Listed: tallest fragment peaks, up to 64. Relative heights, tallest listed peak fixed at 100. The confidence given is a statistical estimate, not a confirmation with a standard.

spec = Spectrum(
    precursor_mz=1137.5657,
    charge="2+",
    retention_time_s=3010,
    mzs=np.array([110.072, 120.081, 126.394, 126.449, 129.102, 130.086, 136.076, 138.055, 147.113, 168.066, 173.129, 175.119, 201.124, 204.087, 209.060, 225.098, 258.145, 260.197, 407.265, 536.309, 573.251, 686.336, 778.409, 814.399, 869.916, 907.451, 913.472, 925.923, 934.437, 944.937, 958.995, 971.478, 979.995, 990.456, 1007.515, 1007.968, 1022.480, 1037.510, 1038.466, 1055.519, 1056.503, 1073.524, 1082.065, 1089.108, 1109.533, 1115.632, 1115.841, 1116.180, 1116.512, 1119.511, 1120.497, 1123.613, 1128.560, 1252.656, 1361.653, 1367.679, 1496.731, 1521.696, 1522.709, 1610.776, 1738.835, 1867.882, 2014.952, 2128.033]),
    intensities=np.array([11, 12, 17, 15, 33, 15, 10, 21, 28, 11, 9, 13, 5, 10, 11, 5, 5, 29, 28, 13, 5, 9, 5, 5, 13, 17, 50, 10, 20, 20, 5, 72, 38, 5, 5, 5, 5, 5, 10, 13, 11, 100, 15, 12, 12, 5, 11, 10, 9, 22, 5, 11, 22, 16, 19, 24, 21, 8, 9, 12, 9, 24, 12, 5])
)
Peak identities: 147.113 [y1 +K], 260.197 [y2 +L], 407.265 [y3 +F], 536.309 [y4 +E], 778.409 [y6 +NQ], 907.451 [y7 +E], 1022.480 [y8 +N[Deamidated]], 1361.653 [y11 +PLE], 979.995 [y16^2+], 1037.510 [y17^2+ +D], 201.124 [b2 +SL], 573.251 [b5 +DQE], 686.336 [b6 +I], 913.472 [b8 +AR], 1123.613 [b10 +PL], 1252.656 [b11 +E], 1367.679 [b12 +N[Deamidated]], 1496.731 [b13 +E], 1610.776 [b14 +N], 1738.835 [b15 +Q], 869.916 [b15^2+], 1867.882 [b16 +E], 934.437 [b16^2+], 2014.952 [b17 +F], 1007.968 [b17^2+], 2128.033 [b18 +L], 129.102 [y1-18], 130.086 [y1-17], 971.478 [y16-17^2+], 925.923 [b16-17^2+], 1055.519 [b18-18^2+], 173.129 [a2], 1128.560 [precursor-18^2+], 120.081 [imm(F)]
Possible sequences:
* SLDQEIARPLEN[Deamidated]ENQEFLK - very strong
Mods: deamidation on N12
Elemental formula: C98H156N26O36
Precursor mass error: -0.3 ppm
Explained intensity: 60%
Bond coverage: 14 of 18
Taxon: Homo sapiens
Precursor neutral mass: 2273.117 Da
Residues whose order the peaks leave open: S1-L2, Q4-E5, A7-R8, P9-L10

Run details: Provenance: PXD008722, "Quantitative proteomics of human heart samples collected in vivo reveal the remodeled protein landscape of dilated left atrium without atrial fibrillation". The sample comes from Homo sapiens. Conditions of this sample: material: right atrium biopsy; clinical group: mitral valve regurgitation; fraction: 10. Digestion enzyme: trypsin. Fragment spectra were generated by HCD and measured on Q Exactive.